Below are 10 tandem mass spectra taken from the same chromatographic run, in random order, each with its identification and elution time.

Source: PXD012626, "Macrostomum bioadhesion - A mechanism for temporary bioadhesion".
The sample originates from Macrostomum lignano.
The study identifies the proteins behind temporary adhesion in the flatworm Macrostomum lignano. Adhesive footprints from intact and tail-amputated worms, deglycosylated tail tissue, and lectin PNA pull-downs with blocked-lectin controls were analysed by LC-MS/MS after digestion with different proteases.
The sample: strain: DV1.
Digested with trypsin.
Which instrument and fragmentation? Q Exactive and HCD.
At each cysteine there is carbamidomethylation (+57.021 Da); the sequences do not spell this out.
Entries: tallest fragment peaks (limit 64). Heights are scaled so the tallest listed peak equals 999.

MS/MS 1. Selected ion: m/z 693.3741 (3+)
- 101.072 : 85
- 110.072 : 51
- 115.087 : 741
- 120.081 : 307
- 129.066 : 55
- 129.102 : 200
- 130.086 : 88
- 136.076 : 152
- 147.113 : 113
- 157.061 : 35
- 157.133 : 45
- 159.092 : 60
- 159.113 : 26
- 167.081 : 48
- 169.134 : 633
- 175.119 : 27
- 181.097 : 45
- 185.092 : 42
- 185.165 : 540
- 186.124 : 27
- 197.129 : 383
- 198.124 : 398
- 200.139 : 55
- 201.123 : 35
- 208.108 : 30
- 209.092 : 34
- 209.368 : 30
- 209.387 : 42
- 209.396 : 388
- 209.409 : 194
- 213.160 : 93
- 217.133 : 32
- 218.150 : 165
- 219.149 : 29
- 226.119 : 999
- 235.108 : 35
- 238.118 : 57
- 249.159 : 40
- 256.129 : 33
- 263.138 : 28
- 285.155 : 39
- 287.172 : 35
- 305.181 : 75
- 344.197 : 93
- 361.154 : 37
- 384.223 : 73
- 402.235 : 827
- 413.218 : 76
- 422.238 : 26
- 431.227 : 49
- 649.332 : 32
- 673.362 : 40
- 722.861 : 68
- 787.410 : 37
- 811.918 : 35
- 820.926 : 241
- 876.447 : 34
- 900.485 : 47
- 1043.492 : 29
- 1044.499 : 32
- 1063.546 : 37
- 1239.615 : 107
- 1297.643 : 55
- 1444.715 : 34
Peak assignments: [(101.072, "immonium Q"), (120.081, "immonium F"), (129.102, "y(1)-18"), (130.086, "y(1)-17"), (136.076, "immonium Y"), (147.113, "y(1)"), (185.165, "a(2)"), (200.139, "y(2)-18"), (201.123, "y(2)-17"), (213.160, "b(2)"), (218.150, "y(2)"), (238.118, "int PSA-18"), (256.129, "int PSA"), (287.172, "y(3)-18"), (305.181, "y(3)"), (344.197, "int PVF"), (384.223, "y(4)-18"), (402.235, "y(4)"), (422.238, "int VPQP"), (431.227, "int PVFS"), (649.332, "y(11)^2+"), (673.362, "y(6)"), (722.861, "y(12)^2+"), (787.410, "y(7)"), (811.918, "y(14)-18^2+"), (820.926, "y(14)^2+"), (876.447, "y(15)-17^2+"), (900.485, "y(8)"), (1063.546, "y(9)"), (1297.643, "y(11)"), (1444.715, "y(12)")]
Leading candidate: LVPQPVFSFYLNRDPSAK - 0.99
Elution time: 47.7 minutes

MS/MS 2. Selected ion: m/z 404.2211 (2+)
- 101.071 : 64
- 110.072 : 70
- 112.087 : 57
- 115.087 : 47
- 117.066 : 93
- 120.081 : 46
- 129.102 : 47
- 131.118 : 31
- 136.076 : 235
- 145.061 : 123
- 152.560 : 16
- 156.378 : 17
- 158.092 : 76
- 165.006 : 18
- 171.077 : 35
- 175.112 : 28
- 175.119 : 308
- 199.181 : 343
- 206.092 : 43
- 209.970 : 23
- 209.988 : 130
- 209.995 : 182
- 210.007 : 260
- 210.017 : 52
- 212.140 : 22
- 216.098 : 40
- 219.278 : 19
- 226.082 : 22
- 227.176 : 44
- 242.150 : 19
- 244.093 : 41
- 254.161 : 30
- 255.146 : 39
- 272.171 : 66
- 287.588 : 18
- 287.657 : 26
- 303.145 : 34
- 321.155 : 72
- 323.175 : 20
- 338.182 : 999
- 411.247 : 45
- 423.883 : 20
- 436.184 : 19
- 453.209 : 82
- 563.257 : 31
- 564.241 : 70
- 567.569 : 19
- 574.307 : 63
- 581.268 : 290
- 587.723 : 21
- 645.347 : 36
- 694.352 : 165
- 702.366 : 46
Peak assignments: [(112.087, "immonium R-17"), (136.076, "immonium Y"), (158.092, "y(1)-17"), (175.119, "y(1)"), (199.181, "a(2)"), (227.176, "b(2)"), (244.093, "int DAG"), (321.155, "y(2)-17"), (338.182, "y(2)"), (563.257, "y(5)-18"), (564.241, "y(5)-17"), (581.268, "y(5)"), (694.352, "y(6)")]
Leading candidate: LLDAGYR - 0.85
Elution time: 22.8 minutes

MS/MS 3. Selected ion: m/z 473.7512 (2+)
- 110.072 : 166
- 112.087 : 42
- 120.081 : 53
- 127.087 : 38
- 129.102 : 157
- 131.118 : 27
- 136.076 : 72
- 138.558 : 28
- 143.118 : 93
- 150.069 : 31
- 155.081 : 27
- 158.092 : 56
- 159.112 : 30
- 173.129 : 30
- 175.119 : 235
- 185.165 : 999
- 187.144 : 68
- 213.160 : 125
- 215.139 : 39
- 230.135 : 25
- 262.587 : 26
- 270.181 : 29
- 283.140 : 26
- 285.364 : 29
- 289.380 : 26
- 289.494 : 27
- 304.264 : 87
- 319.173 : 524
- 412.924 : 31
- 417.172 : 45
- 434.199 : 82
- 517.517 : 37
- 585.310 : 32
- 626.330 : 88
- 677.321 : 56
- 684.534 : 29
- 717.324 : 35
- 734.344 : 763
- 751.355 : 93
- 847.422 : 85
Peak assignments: [(112.087, "immonium R-17"), (158.092, "y(1)-17"), (175.119, "y(1)"), (185.165, "a(2)"), (213.160, "b(2)"), (270.181, "b(3)"), (319.173, "y(3)"), (417.172, "y(4)-17"), (434.199, "y(4)"), (677.321, "y(7)"), (734.344, "y(8)"), (847.422, "y(9)")]
Leading candidate: VLGGSVDGSR - 0.99
Elution time: 20.5 minutes

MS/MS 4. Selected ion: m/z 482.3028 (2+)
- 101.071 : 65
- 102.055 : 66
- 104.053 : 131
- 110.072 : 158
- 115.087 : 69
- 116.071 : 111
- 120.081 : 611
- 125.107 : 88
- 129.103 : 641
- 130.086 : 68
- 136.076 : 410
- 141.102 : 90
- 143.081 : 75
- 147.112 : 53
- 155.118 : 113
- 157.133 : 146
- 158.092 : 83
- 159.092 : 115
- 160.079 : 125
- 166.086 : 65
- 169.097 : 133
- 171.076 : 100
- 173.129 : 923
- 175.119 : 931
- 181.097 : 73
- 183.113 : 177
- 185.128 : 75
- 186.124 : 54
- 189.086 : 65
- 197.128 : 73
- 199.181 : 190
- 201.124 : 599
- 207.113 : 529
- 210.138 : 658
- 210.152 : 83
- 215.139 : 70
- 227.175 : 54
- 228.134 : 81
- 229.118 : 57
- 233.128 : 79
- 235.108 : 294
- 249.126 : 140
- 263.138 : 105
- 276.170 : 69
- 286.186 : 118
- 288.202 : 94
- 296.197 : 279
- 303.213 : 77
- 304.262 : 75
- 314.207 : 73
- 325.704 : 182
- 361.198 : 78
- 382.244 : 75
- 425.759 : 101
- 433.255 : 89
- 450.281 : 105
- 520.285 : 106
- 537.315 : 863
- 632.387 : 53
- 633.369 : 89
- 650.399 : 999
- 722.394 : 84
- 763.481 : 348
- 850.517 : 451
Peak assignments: [(120.081, "immonium F"), (158.092, "y(1)-17"), (173.129, "a(2)"), (175.119, "y(1)"), (183.113, "b(2)-18"), (199.181, "int IL-28"), (201.124, "b(2)"), (207.113, "int SF-28"), (227.175, "int IL"), (235.108, "int SF"), (276.170, "int FK"), (286.186, "y(2)-17"), (296.197, "b(3)-18"), (303.213, "y(2)"), (314.207, "b(3)"), (325.704, "y(5)^2+"), (382.244, "y(6)^2+"), (425.759, "y(7)^2+"), (433.255, "y(3)-17"), (450.281, "y(3)"), (520.285, "y(4)-17"), (537.315, "y(4)"), (632.387, "y(5)-18"), (633.369, "y(5)-17"), (650.399, "y(5)"), (763.481, "y(6)"), (850.517, "y(7)")]
Leading candidate: LSILSFKR - 0.99
Elution time: 35.9 minutes

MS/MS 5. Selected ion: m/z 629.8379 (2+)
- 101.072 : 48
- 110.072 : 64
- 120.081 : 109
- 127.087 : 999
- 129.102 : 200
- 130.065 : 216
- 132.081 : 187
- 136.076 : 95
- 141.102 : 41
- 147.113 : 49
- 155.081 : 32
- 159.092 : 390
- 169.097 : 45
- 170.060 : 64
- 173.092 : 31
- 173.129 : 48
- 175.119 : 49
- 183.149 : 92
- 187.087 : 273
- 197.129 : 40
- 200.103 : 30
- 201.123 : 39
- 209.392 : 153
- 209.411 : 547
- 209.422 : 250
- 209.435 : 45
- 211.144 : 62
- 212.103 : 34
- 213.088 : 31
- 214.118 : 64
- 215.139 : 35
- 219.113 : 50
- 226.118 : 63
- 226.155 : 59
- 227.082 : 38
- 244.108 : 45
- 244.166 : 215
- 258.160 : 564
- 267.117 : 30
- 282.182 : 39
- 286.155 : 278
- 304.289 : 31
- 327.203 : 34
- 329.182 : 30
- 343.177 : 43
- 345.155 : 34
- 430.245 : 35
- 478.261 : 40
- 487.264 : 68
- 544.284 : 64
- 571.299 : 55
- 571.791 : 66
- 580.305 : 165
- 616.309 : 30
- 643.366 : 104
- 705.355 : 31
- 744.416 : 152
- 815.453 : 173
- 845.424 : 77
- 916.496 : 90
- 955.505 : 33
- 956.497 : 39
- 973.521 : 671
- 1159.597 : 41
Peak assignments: [(129.102, "y(1)-18"), (147.113, "y(1)"), (155.081, "int TA-18"), (159.092, "immonium W"), (173.092, "int TA"), (226.155, "y(2)-18"), (244.108, "int WG"), (244.166, "y(2)"), (258.160, "a(2)"), (286.155, "b(2)"), (343.177, "b(3)"), (345.155, "int WGT"), (430.245, "y(3)"), (478.261, "y(9)-18^2+"), (487.264, "y(9)^2+"), (571.299, "y(10)-18^2+"), (571.791, "y(10)-17^2+"), (580.305, "y(10)^2+"), (616.309, "b(6)"), (643.366, "y(5)"), (744.416, "y(6)"), (815.453, "y(7)"), (916.496, "y(8)"), (955.505, "y(9)-18"), (956.497, "y(9)-17"), (973.521, "y(9)"), (1159.597, "y(10)")]
Leading candidate: VWGTATGRWPK - 0.99
Elution time: 30.2 minutes

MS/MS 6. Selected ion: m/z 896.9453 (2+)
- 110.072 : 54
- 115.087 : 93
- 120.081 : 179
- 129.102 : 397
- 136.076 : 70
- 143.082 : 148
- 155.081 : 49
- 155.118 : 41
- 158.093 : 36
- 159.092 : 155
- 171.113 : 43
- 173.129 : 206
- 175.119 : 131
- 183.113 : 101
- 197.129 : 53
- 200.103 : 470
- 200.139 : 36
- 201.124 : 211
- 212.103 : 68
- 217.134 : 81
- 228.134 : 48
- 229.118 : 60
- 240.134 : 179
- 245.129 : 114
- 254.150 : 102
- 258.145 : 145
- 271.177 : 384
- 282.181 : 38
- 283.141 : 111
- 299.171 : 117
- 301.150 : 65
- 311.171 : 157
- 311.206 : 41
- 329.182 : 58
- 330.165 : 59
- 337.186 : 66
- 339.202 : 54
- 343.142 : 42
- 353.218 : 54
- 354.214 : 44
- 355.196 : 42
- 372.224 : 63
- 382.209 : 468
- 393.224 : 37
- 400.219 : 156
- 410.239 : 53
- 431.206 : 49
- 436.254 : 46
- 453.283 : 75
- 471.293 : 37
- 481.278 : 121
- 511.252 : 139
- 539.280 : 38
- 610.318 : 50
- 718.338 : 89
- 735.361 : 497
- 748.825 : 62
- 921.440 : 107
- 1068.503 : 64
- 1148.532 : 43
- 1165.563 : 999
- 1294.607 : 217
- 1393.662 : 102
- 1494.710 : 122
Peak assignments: [(115.087, "a(2)"), (120.081, "immonium F"), (143.082, "b(2)"), (158.093, "y(1)-17"), (159.092, "immonium W"), (173.129, "int VT-28"), (175.119, "y(1)"), (183.113, "int VT-18"), (200.103, "b(3)"), (201.124, "int VT"), (212.103, "int PN"), (217.134, "int PF-28"), (228.134, "int AGV"), (229.118, "int VE"), (240.134, "int GVT-18"), (245.129, "int PF"), (258.145, "int GVT"), (271.177, "a(4)"), (299.171, "b(4)"), (329.182, "int AGVT"), (330.165, "int TVE"), (343.142, "int PNM"), (372.224, "a(5)"), (382.209, "b(5)-18"), (393.224, "y(3)"), (400.219, "b(5)"), (431.206, "int PFW"), (481.278, "b(6)-18"), (610.318, "b(7)-18"), (718.338, "y(6)-17"), (735.361, "y(6)"), (921.440, "y(7)"), (1068.503, "y(8)"), (1148.532, "y(9)-17"), (1165.563, "y(9)"), (1294.607, "y(10)"), (1393.662, "y(11)"), (1494.710, "y(12)")]
Leading candidate: AAGVTVEPFWPNMFAR - 0.99
Elution time: 57.8 minutes

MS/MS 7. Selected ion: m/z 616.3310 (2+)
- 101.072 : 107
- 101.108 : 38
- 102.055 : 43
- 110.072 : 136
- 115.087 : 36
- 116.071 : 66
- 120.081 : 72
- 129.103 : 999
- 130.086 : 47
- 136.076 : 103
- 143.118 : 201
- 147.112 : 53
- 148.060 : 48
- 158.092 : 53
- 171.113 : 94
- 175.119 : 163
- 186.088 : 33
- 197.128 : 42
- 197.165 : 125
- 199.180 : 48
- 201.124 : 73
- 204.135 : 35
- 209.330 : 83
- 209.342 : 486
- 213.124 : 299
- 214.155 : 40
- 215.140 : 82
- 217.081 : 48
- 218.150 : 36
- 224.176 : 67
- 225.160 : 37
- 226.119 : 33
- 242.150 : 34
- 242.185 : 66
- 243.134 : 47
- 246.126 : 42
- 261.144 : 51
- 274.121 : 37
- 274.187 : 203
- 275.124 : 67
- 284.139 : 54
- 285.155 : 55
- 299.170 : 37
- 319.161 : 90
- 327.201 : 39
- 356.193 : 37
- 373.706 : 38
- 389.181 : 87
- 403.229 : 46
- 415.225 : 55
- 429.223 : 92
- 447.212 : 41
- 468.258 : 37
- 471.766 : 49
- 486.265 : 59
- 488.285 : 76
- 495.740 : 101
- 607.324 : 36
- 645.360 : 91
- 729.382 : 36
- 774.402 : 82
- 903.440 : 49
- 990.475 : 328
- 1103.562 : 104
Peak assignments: [(101.108, "a(1)"), (102.055, "immonium E"), (158.092, "y(1)-17"), (175.119, "y(1)"), (224.176, "b(2)-18"), (225.160, "b(2)-17"), (242.185, "b(2)"), (274.187, "y(2)"), (285.155, "b(5)-18^2+"), (403.229, "y(3)"), (415.225, "b(7)^2+"), (495.740, "y(8)^2+"), (607.324, "prec-18^2+"), (645.360, "y(5)"), (774.402, "y(6)"), (903.440, "y(7)"), (990.475, "y(8)"), (1103.562, "y(9)")]
Leading candidate: KLSEELEEVR - 0.99
Elution time: 27.2 minutes

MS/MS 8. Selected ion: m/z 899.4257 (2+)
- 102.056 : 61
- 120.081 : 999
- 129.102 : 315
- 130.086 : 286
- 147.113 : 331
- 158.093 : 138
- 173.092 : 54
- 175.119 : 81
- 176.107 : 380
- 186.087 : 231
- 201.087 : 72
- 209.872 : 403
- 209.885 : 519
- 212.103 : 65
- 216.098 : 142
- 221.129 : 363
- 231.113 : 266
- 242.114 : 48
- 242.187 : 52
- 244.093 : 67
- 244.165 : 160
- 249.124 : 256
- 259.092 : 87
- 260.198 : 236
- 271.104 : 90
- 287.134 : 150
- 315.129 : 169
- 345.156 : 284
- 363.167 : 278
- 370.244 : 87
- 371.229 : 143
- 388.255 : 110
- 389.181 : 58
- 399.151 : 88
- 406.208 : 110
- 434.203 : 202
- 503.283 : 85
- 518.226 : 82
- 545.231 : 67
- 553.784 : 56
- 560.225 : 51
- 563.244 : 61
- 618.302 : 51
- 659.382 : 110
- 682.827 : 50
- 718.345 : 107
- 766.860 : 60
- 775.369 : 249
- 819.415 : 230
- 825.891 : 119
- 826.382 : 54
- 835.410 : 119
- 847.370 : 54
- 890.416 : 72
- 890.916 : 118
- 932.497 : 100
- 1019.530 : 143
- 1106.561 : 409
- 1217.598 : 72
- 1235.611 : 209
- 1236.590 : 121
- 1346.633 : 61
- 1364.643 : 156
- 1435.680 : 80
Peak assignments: [(102.056, "immonium E"), (120.081, "immonium F"), (129.102, "y(1)-18"), (130.086, "y(1)-17"), (147.113, "y(1)"), (158.093, "int NA-28"), (173.092, "int AE-28"), (186.087, "int NA"), (201.087, "int AE"), (216.098, "int TN"), (221.129, "a(2)"), (231.113, "b(2)-18"), (242.187, "y(2)-18"), (244.093, "int DQ"), (249.124, "b(2)"), (259.092, "int EE"), (260.198, "y(2)"), (287.134, "int TNA"), (315.129, "int NAE"), (345.156, "b(3)-18"), (363.167, "b(3)"), (370.244, "y(3)-18"), (371.229, "y(3)-17"), (388.255, "y(3)"), (406.208, "a(4)"), (434.203, "b(4)"), (503.283, "y(4)"), (545.231, "b(5)-18"), (553.784, "y(9)^2+"), (560.225, "int CRDQ"), (563.244, "b(5)"), (618.302, "y(10)^2+"), (659.382, "y(5)"), (682.827, "y(11)^2+"), (718.345, "y(12)^2+"), (766.860, "y(13)-17^2+"), (775.369, "y(13)^2+"), (819.415, "y(6)"), (825.891, "y(14)^2+"), (890.416, "prec-18^2+"), (890.916, "prec-17^2+"), (932.497, "y(7)"), (1019.530, "y(8)"), (1106.561, "y(9)"), (1217.598, "y(10)-18"), (1235.611, "y(10)"), (1346.633, "y(11)-18"), (1364.643, "y(11)"), (1435.680, "y(12)")]
Leading candidate: FTNAEESSICRDQLK - 0.99
Elution time: 26.6 minutes

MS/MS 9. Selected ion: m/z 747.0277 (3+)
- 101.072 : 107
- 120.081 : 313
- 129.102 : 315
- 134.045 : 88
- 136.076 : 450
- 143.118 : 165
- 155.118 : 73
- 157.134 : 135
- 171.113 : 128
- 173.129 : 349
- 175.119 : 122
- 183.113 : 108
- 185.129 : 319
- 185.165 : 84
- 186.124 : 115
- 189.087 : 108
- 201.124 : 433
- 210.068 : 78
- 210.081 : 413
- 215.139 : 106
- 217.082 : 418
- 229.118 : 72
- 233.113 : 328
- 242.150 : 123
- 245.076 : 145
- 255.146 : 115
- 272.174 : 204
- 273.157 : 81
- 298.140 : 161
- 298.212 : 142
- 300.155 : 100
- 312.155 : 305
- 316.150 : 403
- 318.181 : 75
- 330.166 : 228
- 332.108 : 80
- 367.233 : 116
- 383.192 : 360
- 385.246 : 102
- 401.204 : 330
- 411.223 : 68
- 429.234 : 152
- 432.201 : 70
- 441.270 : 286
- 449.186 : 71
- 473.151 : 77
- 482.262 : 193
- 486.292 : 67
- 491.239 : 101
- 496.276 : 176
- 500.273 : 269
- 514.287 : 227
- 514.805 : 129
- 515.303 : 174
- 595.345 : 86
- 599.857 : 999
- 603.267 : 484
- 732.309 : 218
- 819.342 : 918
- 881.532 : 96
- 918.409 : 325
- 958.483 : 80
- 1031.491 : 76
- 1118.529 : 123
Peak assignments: [(101.072, "immonium Q"), (136.076, "immonium Y"), (173.129, "a(2)"), (175.119, "y(1)"), (183.113, "b(2)-18"), (201.124, "b(2)"), (255.146, "y(2)-17"), (272.174, "y(2)"), (273.157, "int SGK"), (298.140, "b(3)-18"), (316.150, "b(3)"), (332.108, "int SDE"), (429.234, "int LVSE"), (432.201, "y(3)"), (603.267, "y(5)"), (732.309, "y(6)"), (819.342, "y(7)"), (918.409, "y(8)"), (958.483, "b(9)"), (1031.491, "y(9)"), (1118.529, "y(10)")]
Leading candidate: LSDESGKLQYSLVSEGNCPR - 0.99
Elution time: 32.8 minutes

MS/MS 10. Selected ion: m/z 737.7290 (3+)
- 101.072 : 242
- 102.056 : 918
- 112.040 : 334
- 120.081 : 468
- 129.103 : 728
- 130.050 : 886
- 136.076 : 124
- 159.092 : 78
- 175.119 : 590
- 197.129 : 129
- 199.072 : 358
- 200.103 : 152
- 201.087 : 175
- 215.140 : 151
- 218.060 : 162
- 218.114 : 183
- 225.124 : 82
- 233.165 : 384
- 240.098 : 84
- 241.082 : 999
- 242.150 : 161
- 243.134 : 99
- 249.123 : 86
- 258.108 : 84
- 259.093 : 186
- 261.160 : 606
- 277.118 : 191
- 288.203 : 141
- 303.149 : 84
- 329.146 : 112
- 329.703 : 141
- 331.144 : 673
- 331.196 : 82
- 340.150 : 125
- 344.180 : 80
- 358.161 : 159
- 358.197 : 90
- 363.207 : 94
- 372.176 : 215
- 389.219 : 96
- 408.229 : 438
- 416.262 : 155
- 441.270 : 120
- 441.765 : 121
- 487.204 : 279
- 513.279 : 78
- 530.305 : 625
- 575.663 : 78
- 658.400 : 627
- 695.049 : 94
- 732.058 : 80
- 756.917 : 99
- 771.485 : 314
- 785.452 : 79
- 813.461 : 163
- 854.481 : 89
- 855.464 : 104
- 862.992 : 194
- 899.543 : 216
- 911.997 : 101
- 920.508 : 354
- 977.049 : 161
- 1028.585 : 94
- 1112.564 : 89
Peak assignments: [(101.072, "immonium Q"), (102.056, "a(1)"), (130.050, "b(1)"), (175.119, "y(1)"), (201.087, "int EA"), (215.140, "int EL-28"), (225.124, "int EL-18"), (240.098, "int QE-18"), (241.082, "b(2)-18"), (242.150, "int QL"), (243.134, "int EL"), (258.108, "int QE"), (259.093, "b(2)"), (288.203, "y(2)"), (329.146, "int QEA"), (329.703, "y(5)^2+"), (340.150, "int ELD-18"), (344.180, "a(3)"), (358.161, "int ELD"), (372.176, "b(3)"), (416.262, "y(3)"), (441.270, "int LDVL"), (441.765, "y(7)-17^2+"), (487.204, "b(4)"), (513.279, "y(4)-17"), (530.305, "y(4)"), (658.400, "y(5)"), (732.058, "prec-17^3+"), (756.917, "y(12)^2+"), (771.485, "y(6)"), (813.461, "y(13)^2+"), (854.481, "y(14)-17^2+"), (855.464, "b(7)"), (862.992, "y(14)^2+"), (899.543, "y(7)"), (911.997, "y(15)-17^2+"), (920.508, "y(15)^2+"), (977.049, "y(16)^2+"), (1028.585, "y(8)"), (1112.564, "b(9)")]
Leading candidate: [Acetyl]-SELDVLRQEAEQLKNQIR - 0.99
Elution time: 54.6 minutes